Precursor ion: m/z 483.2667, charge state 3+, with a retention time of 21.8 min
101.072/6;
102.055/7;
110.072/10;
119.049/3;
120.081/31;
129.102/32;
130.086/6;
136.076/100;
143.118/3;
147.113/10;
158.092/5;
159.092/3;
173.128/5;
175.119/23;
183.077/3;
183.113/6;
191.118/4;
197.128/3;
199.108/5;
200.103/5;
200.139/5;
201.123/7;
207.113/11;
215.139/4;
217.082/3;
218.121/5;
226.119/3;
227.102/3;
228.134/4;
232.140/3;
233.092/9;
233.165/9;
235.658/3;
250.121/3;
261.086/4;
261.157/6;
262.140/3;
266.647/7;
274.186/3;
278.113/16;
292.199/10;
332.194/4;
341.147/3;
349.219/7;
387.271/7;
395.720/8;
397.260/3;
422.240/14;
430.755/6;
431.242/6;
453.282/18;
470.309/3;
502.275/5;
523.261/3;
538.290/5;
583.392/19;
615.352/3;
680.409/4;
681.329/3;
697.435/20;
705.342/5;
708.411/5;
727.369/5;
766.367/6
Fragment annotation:
- 158.092: y1-NH3
- 175.119: y1
- 197.128: b2-H2O
- 215.139: b2
- 232.140: y2
- 235.658: b4²⁺
- 292.199: b5²⁺
- 453.282: b4-NH3
- 470.309: b4
- 502.275: b8²⁺
- 583.392: b5
Peptide matches: {"TLVRLM[Oxidation]C[Carbamidomethyl]LAAAGR": "firm, 99%"}
Modified residues: oxidation on M6 and carbamidomethylation on C7
Mass error: -1.1 ppm
Intensity explained: 17%
Bond coverage: 6 of 12
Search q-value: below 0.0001
Neutral mass: 1446.778 Da
Order not fixed by the main ion series: T1-L2, V3-R4, M6-L8

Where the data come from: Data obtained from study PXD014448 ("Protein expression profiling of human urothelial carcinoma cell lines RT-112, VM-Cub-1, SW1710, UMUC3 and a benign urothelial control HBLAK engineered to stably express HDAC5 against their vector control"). Sample origin: Homo sapiens. Sample conditions: strain: RT-112; material: cultured cells; genotype: empty vector control; health: urothelial carcinoma; medium: DMEM GlutaMAX with 10% fetal calf serum. Cleavage enzyme: trypsin. For these measurements the instrument was Q Exactive and fragmentation was done by HCD.